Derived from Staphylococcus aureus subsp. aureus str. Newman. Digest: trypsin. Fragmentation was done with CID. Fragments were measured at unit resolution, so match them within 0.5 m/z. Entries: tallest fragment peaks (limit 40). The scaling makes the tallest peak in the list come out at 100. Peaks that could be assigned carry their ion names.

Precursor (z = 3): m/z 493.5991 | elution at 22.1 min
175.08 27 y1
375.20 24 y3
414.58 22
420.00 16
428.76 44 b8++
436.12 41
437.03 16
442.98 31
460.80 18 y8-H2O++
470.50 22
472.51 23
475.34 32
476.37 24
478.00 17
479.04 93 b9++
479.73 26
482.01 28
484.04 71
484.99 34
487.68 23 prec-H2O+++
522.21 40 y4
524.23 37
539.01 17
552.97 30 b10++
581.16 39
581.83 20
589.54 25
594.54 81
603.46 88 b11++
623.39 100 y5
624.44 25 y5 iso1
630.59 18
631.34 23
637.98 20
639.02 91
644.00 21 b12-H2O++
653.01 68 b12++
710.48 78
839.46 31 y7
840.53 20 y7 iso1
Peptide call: (cam)-RRGGGVSETFTVR
Assignment confidence: weak, 50%
Observed mass: 1477.775 Da